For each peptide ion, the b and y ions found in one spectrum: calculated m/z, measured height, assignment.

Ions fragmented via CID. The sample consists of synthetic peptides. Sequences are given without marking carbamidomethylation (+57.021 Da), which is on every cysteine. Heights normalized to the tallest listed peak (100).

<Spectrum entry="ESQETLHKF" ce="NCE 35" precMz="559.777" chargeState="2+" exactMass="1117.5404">
<masses>166.086 217.082 294.181 345.140 387.711 413.190 431.240 451.740 474.183 477.238 495.256 544.324 575.231 645.372 688.315 774.414 825.374 902.473 953.469 989.505</masses>
<heights>9 6 100 7 1 7 85 44 12 97 78 44 4 81 9 53 65 16 18 10</heights>
<ann>"y_1" "b_2" "y_2" "b_3" "y_6 2+" "b_7 2+" "y_3" "y_7 2+" "b_4" "b_8 2+" "y_8 2+" "y_4" "b_5" "y_5" "b_6" "y_6" "b_7" "y_7" "b_8" "y_8"</ann>
</Spectrum>

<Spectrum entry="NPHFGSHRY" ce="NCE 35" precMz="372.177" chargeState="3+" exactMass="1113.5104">
<masses>212.103 338.182 383.685 452.215 467.226 500.741</masses>
<heights>15 40 60 100 5 45</heights>
<ann>"b_2" "y_2" "y_6 2+" "y_7 2+" "b_8 2+" "y_8 2+"</ann>
</Spectrum>

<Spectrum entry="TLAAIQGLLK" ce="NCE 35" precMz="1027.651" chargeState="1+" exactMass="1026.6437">
<masses>357.213 373.281 430.302 470.297 558.361 598.356 655.377 671.445 742.482 768.461 813.519 881.545 926.603</masses>
<heights>14 3 71 19 59 7 60 55 55 100 57 74 5</heights>
<ann>"b_4" "y_3" "y_4" "b_5" "y_5" "b_6" "b_7" "y_6" "y_7" "b_8" "y_8" "b_9" "y_9"</ann>
</Spectrum>

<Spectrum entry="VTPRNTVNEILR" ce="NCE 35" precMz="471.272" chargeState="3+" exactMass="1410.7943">
<masses>201.123 284.664 288.203 322.690 335.188 384.722 401.287 441.743 454.277 506.265 530.330 562.807 568.320 606.346 644.373 656.870 669.368 768.436</masses>
<heights>17 2 2 6 3 15 4 3 1 2 4 1 2 100 37 5 5 3</heights>
<ann>"b_2" "b_5 2+" "y_2" "y_5 2+" "b_6 2+" "b_7 2+" "y_3" "b_8 2+" "b_4" "b_9 2+" "y_4" "b_10 2+" "b_5" "y_10 2+" "y_5" "y_11 2+" "b_6" "b_7"</ann>
</Spectrum>

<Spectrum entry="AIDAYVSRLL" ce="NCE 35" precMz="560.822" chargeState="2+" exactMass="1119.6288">
<masses>185.128 245.186 300.155 371.193 401.287 438.732 468.761 488.319 495.274 525.303 534.256 587.388 633.324 720.356 750.451 821.488 876.457 936.515 989.541</masses>
<heights>5 30 10 13 22 91 1 44 100 1 29 43 27 15 29 7 83 24 41</heights>
<ann>"b_2" "y_2" "b_3" "b_4" "y_3" "b_8 2+" "y_8 2+" "y_4" "b_9 2+" "y_9 2+" "b_5" "y_5" "b_6" "b_7" "y_6" "y_7" "b_8" "y_8" "b_9"</ann>
</Spectrum>

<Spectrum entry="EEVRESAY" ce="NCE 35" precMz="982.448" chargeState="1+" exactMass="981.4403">
<masses>514.262 625.294 643.305 724.362 730.337 801.374 853.405</masses>
<heights>5 3 3 100 3 10 14</heights>
<ann>"b_4" "y_5" "b_5" "y_6" "b_6" "b_7" "y_7"</ann>
</Spectrum>

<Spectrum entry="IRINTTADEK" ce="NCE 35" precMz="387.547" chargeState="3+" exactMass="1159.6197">
<masses>231.613 270.192 276.155 282.137 299.687 332.661 350.211 383.277 391.182 443.243 446.225 462.219 497.319 524.275 563.267 598.367</masses>
<heights>5 8 58 11 21 29 53 3 3 24 5 100 11 3 21 11</heights>
<ann>"y_4 2+" "b_2" "y_2" "y_5 2+" "b_5 2+" "y_6 2+" "b_6 2+" "b_3" "y_3" "b_8 2+" "y_8 2+" "y_4" "b_4" "y_9 2+" "y_5" "b_5"</ann>
</Spectrum>

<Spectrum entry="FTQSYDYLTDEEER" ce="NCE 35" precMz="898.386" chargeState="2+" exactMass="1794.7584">
<masses>304.162 377.182 433.204 446.206 464.214 562.247 627.277 677.274 742.304 774.328 778.321 824.852 891.405 905.368 1018.452 1054.469 1119.499 1169.496 1234.526 1332.559 1363.569 1419.591 1492.611 1547.650 1621.654</masses>
<heights>7 4 10 7 7 26 7 45 20 41 100 8 35 3 21 55 11 91 7 34 5 42 3 5 3</heights>
<ann>"y_2" "b_3" "y_3" "y_7 2+" "b_4" "y_4" "b_5" "y_5" "b_6" "y_12 2+" "y_6" "y_13 2+" "y_7" "b_7" "b_8" "y_8" "b_9" "y_9" "b_10" "y_10" "b_11" "y_11" "b_12" "y_12" "b_13"</ann>
</Spectrum>

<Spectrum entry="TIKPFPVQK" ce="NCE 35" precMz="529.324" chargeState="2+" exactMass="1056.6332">
<masses>215.139 275.171 342.708 343.234 358.211 374.240 392.242 422.258 440.287 456.271 471.293 478.800 587.355 618.361 715.414 783.476 843.509 911.535</masses>
<heights>4 3 2 4 3 2 1 65 2 2 10 3 4 3 100 6 17 12</heights>
<ann>"b_2" "y_2" "b_6 2+" "b_3" "y_6 2+" "y_3" "b_7 2+" "y_7 2+" "b_4" "b_8 2+" "y_4" "y_8 2+" "b_5" "y_5" "y_6" "b_7" "y_7" "b_8"</ann>
</Spectrum>